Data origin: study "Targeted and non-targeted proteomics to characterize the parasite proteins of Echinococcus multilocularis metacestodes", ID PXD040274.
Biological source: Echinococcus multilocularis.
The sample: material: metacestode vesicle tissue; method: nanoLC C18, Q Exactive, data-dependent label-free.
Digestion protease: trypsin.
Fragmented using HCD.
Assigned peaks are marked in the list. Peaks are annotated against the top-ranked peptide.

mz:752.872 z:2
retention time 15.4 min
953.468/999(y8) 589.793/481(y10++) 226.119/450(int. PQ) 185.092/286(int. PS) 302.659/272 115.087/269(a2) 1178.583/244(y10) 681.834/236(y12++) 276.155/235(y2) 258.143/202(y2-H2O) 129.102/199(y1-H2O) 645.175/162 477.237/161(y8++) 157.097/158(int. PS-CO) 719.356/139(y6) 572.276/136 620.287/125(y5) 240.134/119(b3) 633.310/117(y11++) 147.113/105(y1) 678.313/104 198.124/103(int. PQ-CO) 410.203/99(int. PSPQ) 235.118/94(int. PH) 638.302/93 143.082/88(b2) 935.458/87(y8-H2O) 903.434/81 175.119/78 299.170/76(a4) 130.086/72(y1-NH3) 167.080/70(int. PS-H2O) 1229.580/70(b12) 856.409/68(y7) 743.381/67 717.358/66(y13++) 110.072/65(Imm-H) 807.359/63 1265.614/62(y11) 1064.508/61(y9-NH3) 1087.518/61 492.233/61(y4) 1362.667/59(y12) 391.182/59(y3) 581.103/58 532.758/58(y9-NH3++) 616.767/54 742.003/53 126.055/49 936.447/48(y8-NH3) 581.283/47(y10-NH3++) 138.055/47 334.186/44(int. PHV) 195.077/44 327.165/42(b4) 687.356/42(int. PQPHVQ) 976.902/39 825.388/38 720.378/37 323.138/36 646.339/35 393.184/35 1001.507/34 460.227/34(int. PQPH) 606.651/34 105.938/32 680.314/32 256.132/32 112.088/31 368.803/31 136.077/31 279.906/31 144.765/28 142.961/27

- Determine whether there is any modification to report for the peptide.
  No reportable modification.

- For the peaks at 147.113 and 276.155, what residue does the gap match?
  The residue matching the gap of 129.042 is glutamate (E), residue mass 129.043.

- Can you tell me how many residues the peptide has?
  14 residues long.

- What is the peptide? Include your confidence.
  AAPSPQPHVQTDEK
Assignment confidence: almost certain, 99%

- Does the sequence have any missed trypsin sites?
  No, none.

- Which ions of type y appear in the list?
  y1, y2, y3, y4, y5, y6, y7, y8, y10, y11, y12 and y13.